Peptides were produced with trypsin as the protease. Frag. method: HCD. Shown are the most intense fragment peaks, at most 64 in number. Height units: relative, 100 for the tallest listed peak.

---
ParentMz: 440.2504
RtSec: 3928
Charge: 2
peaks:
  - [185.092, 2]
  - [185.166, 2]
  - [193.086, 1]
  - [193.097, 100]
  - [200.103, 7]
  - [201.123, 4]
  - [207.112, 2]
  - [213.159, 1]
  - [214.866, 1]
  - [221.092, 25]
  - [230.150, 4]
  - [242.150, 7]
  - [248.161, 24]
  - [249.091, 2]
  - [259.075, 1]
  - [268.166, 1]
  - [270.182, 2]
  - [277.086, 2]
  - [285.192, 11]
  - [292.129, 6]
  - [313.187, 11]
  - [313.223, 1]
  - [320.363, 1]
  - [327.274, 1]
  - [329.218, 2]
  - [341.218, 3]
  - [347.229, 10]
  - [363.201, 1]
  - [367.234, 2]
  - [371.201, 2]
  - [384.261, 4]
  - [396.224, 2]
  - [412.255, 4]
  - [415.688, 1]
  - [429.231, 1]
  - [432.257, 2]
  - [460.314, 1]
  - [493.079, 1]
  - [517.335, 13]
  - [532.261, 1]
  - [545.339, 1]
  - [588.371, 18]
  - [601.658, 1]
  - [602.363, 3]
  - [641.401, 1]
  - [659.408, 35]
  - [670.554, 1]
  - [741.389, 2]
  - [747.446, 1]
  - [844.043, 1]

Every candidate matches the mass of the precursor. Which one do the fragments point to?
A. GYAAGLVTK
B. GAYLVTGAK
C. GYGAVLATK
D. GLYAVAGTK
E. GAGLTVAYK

A (GYAAGLVTK). Matching b and y ions: 8 for A, 2 for B, 3 for C, 1 for D and 0 for E.

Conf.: 0.99
Explained peaks: 185.166 is internal-LV-CO; 193.097 is a2; 200.103 is internal-AAG; 201.123 is internal-VT; 213.159 is internal-LV; 221.092 is b2; 230.150 is y2-H2O; 242.150 is internal-AGL; 248.161 is y2; 270.182 is internal-GLV; 292.129 is b3; 313.187 is internal-AAGL; 329.218 is y3-H2O; 341.218 is internal-AGLV; 347.229 is y3; 460.314 is y4; 517.335 is y5; 588.371 is y6; 641.401 is y7-H2O; 659.408 is y7